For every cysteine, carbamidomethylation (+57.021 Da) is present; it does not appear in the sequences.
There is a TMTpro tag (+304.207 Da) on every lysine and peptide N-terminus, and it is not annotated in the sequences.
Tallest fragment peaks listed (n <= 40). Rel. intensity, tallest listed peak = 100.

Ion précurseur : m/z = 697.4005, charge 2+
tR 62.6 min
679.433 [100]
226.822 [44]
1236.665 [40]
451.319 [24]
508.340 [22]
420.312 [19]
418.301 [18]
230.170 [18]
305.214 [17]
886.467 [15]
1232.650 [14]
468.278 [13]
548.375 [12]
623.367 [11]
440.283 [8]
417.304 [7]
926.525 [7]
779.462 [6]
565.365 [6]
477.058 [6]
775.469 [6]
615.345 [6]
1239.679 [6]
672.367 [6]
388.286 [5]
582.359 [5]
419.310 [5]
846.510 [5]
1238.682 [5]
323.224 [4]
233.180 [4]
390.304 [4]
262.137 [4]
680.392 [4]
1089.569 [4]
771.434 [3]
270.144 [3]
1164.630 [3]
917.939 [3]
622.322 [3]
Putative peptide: YFGVDGK
Probability: 0.99
Modified residues: only the fixed ones
Monoisotopic mass: 1392.7898 Da
Precursor error: -2.4 ppm
Intensity explained: 28%
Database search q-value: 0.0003
Observed mass: 1392.786 Da
Order taken from the database: none
Peak labels: 451.319 y1; 508.340 y2; 623.367 y3; 779.462 y5; 926.525 y6; 468.278 b1; 615.345 b2; 672.367 b3; 771.434 b4; 886.467 b5; 440.283 a1; 305.214 cleaved tag

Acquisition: Protein cleavage by trypsin. Data acquired on Orbitrap Fusion Lumos.